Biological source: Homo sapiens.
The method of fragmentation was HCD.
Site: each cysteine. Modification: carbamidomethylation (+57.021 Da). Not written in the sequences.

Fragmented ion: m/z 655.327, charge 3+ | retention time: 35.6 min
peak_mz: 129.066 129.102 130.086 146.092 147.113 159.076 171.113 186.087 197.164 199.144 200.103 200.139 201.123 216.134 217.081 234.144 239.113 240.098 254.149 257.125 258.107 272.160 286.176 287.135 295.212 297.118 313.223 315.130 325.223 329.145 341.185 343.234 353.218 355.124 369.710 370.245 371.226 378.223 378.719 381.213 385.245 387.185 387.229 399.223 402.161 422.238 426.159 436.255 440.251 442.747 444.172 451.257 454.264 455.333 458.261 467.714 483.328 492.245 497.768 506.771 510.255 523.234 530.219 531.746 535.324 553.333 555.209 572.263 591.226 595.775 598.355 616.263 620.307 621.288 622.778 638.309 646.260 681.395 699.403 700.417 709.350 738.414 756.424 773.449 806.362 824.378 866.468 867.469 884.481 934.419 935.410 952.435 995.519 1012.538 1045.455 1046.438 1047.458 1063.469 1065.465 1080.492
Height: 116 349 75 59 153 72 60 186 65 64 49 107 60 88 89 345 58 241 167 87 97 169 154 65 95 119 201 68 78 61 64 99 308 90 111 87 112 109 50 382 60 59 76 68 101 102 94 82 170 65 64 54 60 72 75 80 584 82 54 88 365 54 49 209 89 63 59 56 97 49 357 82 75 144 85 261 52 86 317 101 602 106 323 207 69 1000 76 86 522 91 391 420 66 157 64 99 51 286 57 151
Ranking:
#1 KALGLDTGQQQDAQEFSK: 0.99
Calculated monoisotopic mass: 1962.9647 Da
Intensity explained: 75%
Backbone bonds with an ion: 16 of 17
Protein match: Ubiquitin carboxyl-terminal hydrolase 48 (USP48, Q86UV5)
Precursor neutral mass: 1962.959 Da
Residues whose order the peaks leave open: K1-A2
Annotation: y7 at 824.378; y6 at 709.350; b5 at 483.328; b9 at 884.481; y8 at 952.435; y8-NH3 at 935.410; y3 at 381.213; y4 at 510.255; b6 at 598.355; y1-H2O at 129.102; y2 at 234.144; b8 at 756.424; b7 at 699.403; b4-NH3 at 353.218; y9-NH3 at 1063.469; y5 at 638.309; QE-H2O internal at 240.098; y9-H2O++ at 531.746; b3 at 313.223; GQ internal at 186.087; b10 at 1012.538; y1 at 147.113; y9 at 1080.492; y5-NH3 at 621.288; b8-H2O++ at 369.710; b2 at 200.139; b8-H2O at 738.414; DTGQ internal at 402.161; QE internal at 258.107; b3-H2O at 295.212; y8-H2O at 934.419; DT internal at 217.081; b10++ at 506.771; y2-H2O at 216.134; b4 at 370.245; QQ internal at 257.125; b7-H2O at 681.395; y4-H2O at 492.245; y8-H2O++ at 467.714; b9-H2O at 866.468; y5-H2O at 620.307; y1-NH3 at 130.086; TG internal at 159.076; a5 at 455.333; y7-H2O at 806.362; LGLD internal at 399.223; QDA internal at 315.130; b10-NH3 at 995.519; b9++ at 442.747; TGQ internal at 287.135; DAQE internal at 444.172; AQE internal at 329.145; LG internal at 171.113; GLDT internal at 387.185; b10-H2O++ at 497.768; b8++ at 378.719; AQ internal at 200.103; y10-H2O++ at 595.775